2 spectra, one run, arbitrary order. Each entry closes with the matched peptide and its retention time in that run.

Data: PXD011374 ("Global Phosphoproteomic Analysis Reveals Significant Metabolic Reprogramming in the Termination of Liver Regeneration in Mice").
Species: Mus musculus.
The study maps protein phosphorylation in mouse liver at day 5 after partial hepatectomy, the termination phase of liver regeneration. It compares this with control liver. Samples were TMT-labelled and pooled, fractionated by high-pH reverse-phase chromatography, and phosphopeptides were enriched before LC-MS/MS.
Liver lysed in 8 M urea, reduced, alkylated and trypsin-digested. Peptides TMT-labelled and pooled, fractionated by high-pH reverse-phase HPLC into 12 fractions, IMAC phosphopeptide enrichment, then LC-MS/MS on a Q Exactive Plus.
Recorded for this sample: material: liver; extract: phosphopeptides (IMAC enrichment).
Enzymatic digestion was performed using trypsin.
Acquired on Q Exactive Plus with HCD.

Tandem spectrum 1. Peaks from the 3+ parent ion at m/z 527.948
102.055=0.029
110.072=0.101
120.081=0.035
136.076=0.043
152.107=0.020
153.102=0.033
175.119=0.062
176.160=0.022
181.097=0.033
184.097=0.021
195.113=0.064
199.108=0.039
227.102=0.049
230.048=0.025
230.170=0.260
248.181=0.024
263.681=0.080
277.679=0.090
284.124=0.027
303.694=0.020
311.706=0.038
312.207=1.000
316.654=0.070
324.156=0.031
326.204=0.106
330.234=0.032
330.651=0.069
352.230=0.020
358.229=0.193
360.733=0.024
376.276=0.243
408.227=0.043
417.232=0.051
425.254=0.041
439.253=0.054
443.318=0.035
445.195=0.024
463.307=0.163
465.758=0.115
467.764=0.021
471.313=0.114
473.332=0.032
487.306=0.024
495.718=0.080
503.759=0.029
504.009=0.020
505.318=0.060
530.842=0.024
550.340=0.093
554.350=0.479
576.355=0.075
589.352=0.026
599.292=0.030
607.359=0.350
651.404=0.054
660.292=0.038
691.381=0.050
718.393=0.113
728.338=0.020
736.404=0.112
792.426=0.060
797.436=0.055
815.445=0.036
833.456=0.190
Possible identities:
- [TMT6plex]-QLT[Phospho]PPEGSSK[TMT6plex], probability 99%
Matched peaks:
376.28 y1
463.31 y2
550.34 y3
607.36 y4
736.40 y5
833.46 y6
417.23 y6²⁺
465.76 y7²⁺
358.23 b1
471.31 b2
589.35 y4-H2O
718.39 y5-H2O
815.45 y6-H2O
408.23 y6-H2O²⁺
554.35 b3-H3PO4
651.40 b4-H3PO4
330.23 a1
443.32 a2
195.11 int(PP)
199.11 int(PE-CO)
227.10 int(PE)
284.12 int(PEG)
324.16 int(PPE)
102.06 E immonium
230.17 whole tag
RT (min): 38.1

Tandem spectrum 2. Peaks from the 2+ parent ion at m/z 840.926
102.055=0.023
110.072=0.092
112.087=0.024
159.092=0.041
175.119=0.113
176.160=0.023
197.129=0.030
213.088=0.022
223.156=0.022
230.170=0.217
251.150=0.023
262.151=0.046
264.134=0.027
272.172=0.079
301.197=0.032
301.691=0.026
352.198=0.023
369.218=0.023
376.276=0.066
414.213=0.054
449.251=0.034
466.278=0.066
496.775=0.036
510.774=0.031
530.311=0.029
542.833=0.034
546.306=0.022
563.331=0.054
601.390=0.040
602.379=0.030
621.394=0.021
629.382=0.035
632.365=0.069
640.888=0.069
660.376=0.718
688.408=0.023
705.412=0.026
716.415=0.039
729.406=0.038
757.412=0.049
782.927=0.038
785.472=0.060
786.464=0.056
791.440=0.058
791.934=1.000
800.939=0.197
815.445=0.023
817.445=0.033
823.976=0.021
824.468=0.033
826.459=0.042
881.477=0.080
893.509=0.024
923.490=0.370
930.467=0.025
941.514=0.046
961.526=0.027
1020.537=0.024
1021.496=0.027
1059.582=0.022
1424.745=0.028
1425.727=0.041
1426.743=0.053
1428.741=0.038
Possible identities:
- [Acetyl]-MEK[TMT6plex]PPS[Phospho]PPPPPR, probability 99%
Matched peaks:
175.12 y1
272.17 y2
466.28 y4
563.33 y5
1021.50 y9
757.41 b4
352.20 y3-NH3
449.25 y4-NH3
546.31 y5-NH3
729.41 y7-H3PO4
826.46 y8-H3PO4
640.89 y10-H3PO4²⁺
705.41 y11-H3PO4²⁺
923.49 b6-H3PO4
1020.54 b7-H3PO4
510.77 b7-H3PO4²⁺
632.37 a3
791.93 precursor-H3PO4²⁺
102.06 E immonium
112.09 R-NH3 immonium
230.17 whole tag
RT (min): 40.5